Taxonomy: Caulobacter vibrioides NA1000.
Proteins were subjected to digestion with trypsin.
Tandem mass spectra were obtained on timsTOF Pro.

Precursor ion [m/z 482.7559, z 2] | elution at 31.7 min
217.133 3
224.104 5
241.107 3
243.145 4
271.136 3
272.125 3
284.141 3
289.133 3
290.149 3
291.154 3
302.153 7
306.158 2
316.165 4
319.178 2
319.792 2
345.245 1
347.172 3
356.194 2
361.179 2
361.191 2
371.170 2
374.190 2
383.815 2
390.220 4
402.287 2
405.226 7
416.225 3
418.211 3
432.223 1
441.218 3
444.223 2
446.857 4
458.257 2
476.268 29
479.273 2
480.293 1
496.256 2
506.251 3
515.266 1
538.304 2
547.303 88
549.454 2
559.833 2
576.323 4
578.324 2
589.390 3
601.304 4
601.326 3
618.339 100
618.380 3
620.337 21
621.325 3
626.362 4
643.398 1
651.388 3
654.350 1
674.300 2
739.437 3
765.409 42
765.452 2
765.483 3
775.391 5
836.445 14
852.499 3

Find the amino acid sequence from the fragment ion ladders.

Converting the precursor at m/z 482.7559 (2+) to neutral mass gives 963.497 Da.

y ladder, starting at 19.018 for water plus a proton, read from the C-terminus:
y2 306.158: +287.140 = a gap that may be M + R, or T + W (this step gives no order)
y3 405.226: +99.068 = V
y4 476.268: +71.042 = A
y5 547.303: +71.035 = A
y6 618.339: +71.036 = A
y7 765.409: +147.070 = F
y8 836.445: +71.036 = A
The whole peptide (MH+) lies 128.06 above the last y ion, matching a gap that may be Q, or A + G (this step gives no order)

b-ion ladder, read starting at the N-terminus, from a single proton (1.007):
b(n) 347.172: +346.165 = unidentified residues
b(n) 418.211: +71.039 = A

So far the sequence reads <128.06>AFAAAV<287.140>, with masses in place of the unread parts.

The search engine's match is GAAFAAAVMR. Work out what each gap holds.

Gap 128.06 -> GA (128.059)
Gap 287.140 -> MR (287.142)
Its calculated mass is 963.496 Da, and the precursor gives 963.497.

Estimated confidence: 0.99
Interpreted peaks: 289.133: y(2)-NH3; 290.149: int. AAF; 302.153: int. AVM; 306.158: y(2); 319.178: a(4); 347.172: b(4); 405.226: y(3); 418.211: b(5); 458.257: y(4)-H2O; 476.268: y(4); 547.303: y(5); 618.339: y(6); 765.409: y(7); 836.445: y(8)